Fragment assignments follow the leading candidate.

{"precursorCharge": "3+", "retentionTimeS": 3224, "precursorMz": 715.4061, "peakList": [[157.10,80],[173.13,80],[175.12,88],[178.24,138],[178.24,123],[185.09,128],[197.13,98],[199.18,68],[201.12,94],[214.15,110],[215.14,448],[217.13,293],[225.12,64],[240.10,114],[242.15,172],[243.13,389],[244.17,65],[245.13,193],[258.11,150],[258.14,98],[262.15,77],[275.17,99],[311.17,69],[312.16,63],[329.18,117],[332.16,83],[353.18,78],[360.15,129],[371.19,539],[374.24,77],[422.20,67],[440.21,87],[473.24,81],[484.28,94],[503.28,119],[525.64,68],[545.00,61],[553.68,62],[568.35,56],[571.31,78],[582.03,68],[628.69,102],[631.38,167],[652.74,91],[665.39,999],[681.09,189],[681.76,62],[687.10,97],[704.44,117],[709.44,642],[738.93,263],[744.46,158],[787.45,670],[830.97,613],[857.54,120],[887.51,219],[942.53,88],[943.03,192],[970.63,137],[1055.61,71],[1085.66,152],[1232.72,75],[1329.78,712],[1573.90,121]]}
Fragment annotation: y2 (275.17); y3 (374.24); y4 (503.28); y5 (631.38); y6 (744.46); y7 (857.54); y8 (970.63); y9 (1085.66); y10 (1232.72); y11 (1329.78); y11²⁺ (665.39); y12²⁺ (738.93); y13 (1573.90); y13²⁺ (787.45); y14²⁺ (830.97); y15²⁺ (887.51); b2 (243.13); b3 (371.19); b4 (484.28); b5 (571.31); y2-NH3 (258.14); y16-H2O²⁺ (942.53); y16-NH3²⁺ (943.03); b2-H2O (225.12); b3-H2O (353.18); a2 (215.14); SP-CO internal (157.10); LS-CO internal (173.13); SP internal (185.09); LS internal (201.12); QL-CO internal (214.15); PF-CO internal (217.13); EQ-H2O internal (240.10); QL internal (242.15); PF internal (245.13); EQ internal (258.11); QLS-H2O internal (311.17); QLS internal (329.18); SPF internal (332.16); PFD internal (360.15); PFDL internal (473.24)
Peptide: IEQLSPFPFDLLLKEVQK
Match probability: 0.99
Modified residues: none; Calculated monoisotopic mass: 2143.1929 Da; Cleavages seen: 15 of 17; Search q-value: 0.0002; Precursor neutral mass: 2143.196 Da; Residues whose order the peaks leave open: I1-E2, Q17-K18

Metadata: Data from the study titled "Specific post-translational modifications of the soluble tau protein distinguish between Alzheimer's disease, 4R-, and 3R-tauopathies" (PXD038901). Sample origin: Homo sapiens. Experimental condition: material: post mortem brain cortex. Digest: trypsin. Recorded with HCD fragmentation (instrument: Orbitrap Fusion Lumos).